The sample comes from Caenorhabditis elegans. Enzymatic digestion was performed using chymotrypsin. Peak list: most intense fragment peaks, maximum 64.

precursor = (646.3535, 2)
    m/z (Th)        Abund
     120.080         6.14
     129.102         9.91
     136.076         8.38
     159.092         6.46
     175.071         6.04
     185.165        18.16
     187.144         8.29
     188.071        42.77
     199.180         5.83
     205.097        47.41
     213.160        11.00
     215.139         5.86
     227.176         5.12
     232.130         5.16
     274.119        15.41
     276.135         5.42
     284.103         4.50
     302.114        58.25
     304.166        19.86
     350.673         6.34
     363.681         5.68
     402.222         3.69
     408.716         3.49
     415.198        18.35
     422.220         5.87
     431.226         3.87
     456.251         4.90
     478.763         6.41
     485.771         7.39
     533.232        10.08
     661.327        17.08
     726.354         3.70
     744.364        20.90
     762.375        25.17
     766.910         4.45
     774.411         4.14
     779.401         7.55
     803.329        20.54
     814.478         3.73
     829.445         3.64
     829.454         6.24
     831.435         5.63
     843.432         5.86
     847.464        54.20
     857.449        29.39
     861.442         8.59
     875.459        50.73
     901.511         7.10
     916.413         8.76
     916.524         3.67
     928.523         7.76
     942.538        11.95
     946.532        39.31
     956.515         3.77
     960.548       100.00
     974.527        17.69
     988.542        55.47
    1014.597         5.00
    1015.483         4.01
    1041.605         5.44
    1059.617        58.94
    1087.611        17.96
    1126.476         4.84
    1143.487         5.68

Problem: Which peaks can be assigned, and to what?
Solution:
mz,ion
205.097,y_1
304.166,y_2
175.071,b_2
533.232,b_5
661.327,b_6
762.375,b_7
875.459,b_8
988.542,b_9
1087.611,b_10
744.364,b_7-H2O
857.449,b_8-H2O
485.771,b_9-H2O^2
847.464,a_8
960.548,a_9
1059.617,a_10
159.092,immonium W

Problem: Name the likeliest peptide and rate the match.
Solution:
* SSSRDKTILVW | 0.99